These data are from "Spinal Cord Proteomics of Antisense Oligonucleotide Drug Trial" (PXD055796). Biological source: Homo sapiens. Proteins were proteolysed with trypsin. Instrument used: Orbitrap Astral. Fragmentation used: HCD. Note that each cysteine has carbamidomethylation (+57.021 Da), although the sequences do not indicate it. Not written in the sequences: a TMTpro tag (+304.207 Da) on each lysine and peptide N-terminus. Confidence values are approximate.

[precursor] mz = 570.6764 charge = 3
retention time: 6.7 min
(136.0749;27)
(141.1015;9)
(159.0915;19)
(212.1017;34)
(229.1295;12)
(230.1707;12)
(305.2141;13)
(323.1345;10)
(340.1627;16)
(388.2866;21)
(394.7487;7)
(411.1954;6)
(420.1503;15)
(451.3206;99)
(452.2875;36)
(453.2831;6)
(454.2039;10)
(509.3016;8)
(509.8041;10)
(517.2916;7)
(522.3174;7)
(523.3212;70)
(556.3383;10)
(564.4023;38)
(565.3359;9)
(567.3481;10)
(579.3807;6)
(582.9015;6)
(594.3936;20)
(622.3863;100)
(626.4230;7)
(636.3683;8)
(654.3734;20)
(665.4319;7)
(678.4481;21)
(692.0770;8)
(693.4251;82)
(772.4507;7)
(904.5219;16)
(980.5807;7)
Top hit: FAVAPNQNLK
Probability: 99%
Elemental formula: C66[13C]14H130N16[15N]4O20
Monoisotopic mass: 1709.0121 Da
Precursor mass error: -2.8 ppm
Matched intensity: 70%
Protein's organism: Homo sapiens
Neutral mass: 1709.007 Da
Specificity: one end was not made by the enzyme
Residues whose order the peaks leave open: P5-N6
Assigned peaks:
(136.0749;27) <?>
(141.1015;9) <?>
(159.0915;19) <?>
(212.1017;34) <internal-PN>
(229.1295;12) <?>
(230.1707;12) <?>
(305.2141;13) <tag ion>
(323.1345;10) <?>
(340.1627;16) <internal-PNQ>
(388.2866;21) <?>
(394.7487;7) <?>
(411.1954;6) <?>
(420.1503;15) <?>
(451.3206;99) <y1>
(452.2875;36) <b1>
(453.2831;6) <?>
(454.2039;10) <internal-PNQN>
(509.3016;8) <y6^2+>
(509.8041;10) <y6^2+ iso1>
(517.2916;7) <?>
(522.3174;7) <?>
(523.3212;70) <b2>
(556.3383;10) <?>
(564.4023;38) <y2>
(565.3359;9) <?>
(567.3481;10) <?>
(579.3807;6) <?>
(582.9015;6) <?>
(594.3936;20) <a3>
(622.3863;100) <b3>
(626.4230;7) <?>
(636.3683;8) <?>
(654.3734;20) <?>
(665.4319;7) <a4>
(678.4481;21) <y3>
(692.0770;8) <?>
(693.4251;82) <b4>
(772.4507;7) <?>
(904.5219;16) <b6>
(980.5807;7) <?>